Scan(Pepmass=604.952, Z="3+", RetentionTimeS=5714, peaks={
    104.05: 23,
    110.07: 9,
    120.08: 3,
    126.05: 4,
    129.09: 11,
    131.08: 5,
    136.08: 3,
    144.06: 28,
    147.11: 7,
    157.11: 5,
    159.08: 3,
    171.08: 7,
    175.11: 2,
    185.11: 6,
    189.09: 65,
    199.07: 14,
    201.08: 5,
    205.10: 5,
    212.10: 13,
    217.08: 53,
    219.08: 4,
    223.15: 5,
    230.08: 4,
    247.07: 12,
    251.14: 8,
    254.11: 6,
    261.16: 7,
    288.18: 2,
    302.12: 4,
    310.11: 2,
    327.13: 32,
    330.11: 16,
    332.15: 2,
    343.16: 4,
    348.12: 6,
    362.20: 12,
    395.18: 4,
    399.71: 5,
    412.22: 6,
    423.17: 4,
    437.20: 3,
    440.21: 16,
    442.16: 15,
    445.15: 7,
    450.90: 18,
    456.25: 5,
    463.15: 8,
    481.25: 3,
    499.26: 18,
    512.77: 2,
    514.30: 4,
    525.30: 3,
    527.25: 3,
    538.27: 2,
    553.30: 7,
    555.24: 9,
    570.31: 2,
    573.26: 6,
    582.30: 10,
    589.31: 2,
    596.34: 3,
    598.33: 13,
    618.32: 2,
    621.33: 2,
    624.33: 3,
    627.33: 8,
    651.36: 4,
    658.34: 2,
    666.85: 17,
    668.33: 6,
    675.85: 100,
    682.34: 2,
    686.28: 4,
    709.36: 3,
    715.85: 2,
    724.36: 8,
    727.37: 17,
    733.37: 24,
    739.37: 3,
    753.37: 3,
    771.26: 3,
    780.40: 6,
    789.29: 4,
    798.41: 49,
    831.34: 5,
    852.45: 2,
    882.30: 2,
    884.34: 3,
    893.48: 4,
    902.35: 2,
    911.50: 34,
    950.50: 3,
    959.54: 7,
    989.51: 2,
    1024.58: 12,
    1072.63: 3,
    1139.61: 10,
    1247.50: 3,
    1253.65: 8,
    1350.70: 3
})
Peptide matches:
- DTMDPNDLLAEVHTNK	0.99
PTMs: none
Elemental formula: C75H121N21O29S
Protein match: Transthyretin-like family protein (HPBE_LOCUS9297, A0A183FP05)
Residues: 48-63
Taxon: Heligmosomoides polygyrus
Order taken from the database: D1-T2
Fragment annotation:
* 104.05 = Imm-M
* 110.07 = Imm-H
* 131.08 = y2++
* 147.11 = y1
* 189.09 = a2
* 199.07 = b2-H2O
* 212.10 = internal-PN
* 217.08 = b2
* 219.08 = internal-MD-CO
* 230.08 = internal-ND
* 247.07 = internal-MD
* 261.16 = y2
* 327.13 = internal-DPN
* 330.11 = b3-H2O
* 343.16 = internal-NDL
* 348.12 = b3
* 362.20 = y3
* 399.71 = y7++
* 440.21 = internal-PNDL
* 442.16 = internal-DPND
* 456.25 = y8++
* 463.15 = b4
* 481.25 = y4-H2O
* 499.26 = y4
* 553.30 = internal-PNDLL
* 570.31 = y10++
* 598.33 = y5
* 618.32 = y11-H2O++
* 627.33 = y11++
* 666.85 = y12-H2O++
* 675.85 = y12++
* 709.36 = y6-H2O
* 724.36 = y13-H2O++
* 727.37 = y6
* 733.37 = y13++
* 771.26 = b7-H2O
* 780.40 = y7-H2O
* 798.41 = y7
* 884.34 = b8-H2O
* 893.48 = y8-H2O
* 902.35 = b8
* 911.50 = y8
* 1024.58 = y9
* 1139.61 = y10
* 1253.65 = y11
* 1350.70 = y12

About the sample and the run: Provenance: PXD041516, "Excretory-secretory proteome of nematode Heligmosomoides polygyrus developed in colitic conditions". The material is from Heligmosomoides polygyrus bakeri. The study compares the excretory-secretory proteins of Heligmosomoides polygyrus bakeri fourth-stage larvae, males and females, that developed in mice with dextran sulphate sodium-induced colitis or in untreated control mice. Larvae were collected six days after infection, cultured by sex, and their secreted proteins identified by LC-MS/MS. Experimental condition: material: excretory-secretory products; time: L4 stage (6 days post infection). The sample was digested using trypsin. The peptides were measured on LTQ Orbitrap Elite.